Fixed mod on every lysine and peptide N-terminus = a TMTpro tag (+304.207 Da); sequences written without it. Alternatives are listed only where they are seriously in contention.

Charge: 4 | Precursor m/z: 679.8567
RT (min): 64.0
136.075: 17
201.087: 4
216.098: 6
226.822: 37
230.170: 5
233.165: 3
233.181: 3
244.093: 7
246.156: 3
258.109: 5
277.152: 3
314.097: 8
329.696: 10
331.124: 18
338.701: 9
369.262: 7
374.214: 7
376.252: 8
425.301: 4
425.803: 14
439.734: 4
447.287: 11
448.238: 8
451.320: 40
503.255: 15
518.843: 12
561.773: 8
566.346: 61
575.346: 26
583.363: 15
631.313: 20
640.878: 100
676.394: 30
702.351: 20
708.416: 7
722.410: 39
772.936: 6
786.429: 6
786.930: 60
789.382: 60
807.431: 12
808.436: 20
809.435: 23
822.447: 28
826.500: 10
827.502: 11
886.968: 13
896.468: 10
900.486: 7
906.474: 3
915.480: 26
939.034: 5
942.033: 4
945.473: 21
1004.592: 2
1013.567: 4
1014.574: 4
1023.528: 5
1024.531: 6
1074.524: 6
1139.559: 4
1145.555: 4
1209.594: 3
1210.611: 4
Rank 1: KIWENYEAEGVSAQEQAR, very high
Formula: C107[13C]14H188N28[15N]4O38
Mass error: -5.0 ppm
Intensity explained: 24%
Bonds covered: 13 of 17
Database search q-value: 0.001
Observed mass: 2715.398 Da
Ion assignments:
136.075: 17 "Y immonium"
201.087: 4 "?"
216.098: 6 "?"
226.822: 37 "?"
230.170: 5 "?"
233.165: 3 "?"
233.181: 3 "?"
244.093: 7 "?"
246.156: 3 "y2"
258.109: 5 "AEG internal"
277.152: 3 "?"
314.097: 8 "?"
329.696: 10 "?"
331.124: 18 "?"
338.701: 9 "?"
369.262: 7 "b1^2+"
374.214: 7 "y3"
376.252: 8 "?"
425.301: 4 "?"
425.803: 14 "b2^2+"
439.734: 4 "?"
447.287: 11 "?"
448.238: 8 "?"
451.320: 40 "?"
503.255: 15 "y4"
518.843: 12 "b3^2+"
561.773: 8 "?"
566.346: 61 "?"
575.346: 26 "?"
583.363: 15 "b4^2+"
631.313: 20 "y5"
640.878: 100 "?"
676.394: 30 "?"
702.351: 20 "y6"
708.416: 7 "?"
722.410: 39 "?"
772.936: 6 "?"
786.429: 6 "?"
786.930: 60 "?"
789.382: 60 "y7"
807.431: 12 "?"
808.436: 20 "?"
809.435: 23 "?"
822.447: 28 "?"
826.500: 10 "?"
827.502: 11 "?"
886.968: 13 "?"
896.468: 10 "?"
900.486: 7 "?"
906.474: 3 "b10-17^2+"
915.480: 26 "?"
939.034: 5 "?"
942.033: 4 "?"
945.473: 21 "y9"
1004.592: 2 "?"
1013.567: 4 "?"
1014.574: 4 "?"
1023.528: 5 "?"
1024.531: 6 "?"
1074.524: 6 "y10"
1139.559: 4 "?"
1145.555: 4 "y11"
1209.594: 3 "?"
1210.611: 4 "?"
Apparently also in the isolation window: AAQTMSQDAFIDK/3 at m/z 678.70, with 447.287 b2 | 451.320 y1 | 566.346 y2 | 575.346 b3 | 676.394 b4 | 807.431 b5 | 826.500 y4

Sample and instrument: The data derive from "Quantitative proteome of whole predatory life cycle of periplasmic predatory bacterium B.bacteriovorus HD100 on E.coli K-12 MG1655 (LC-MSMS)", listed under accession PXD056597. The sample was prepared from Bdellovibrio bacteriovorus HD100. Conditions of this sample: strain: HD100 and K-12 MG1655; material: cell pellet; genotype: wild type; medium: Ca/HEPES buffer. Enzyme: trypsin. Instrument | Orbitrap Fusion Lumos.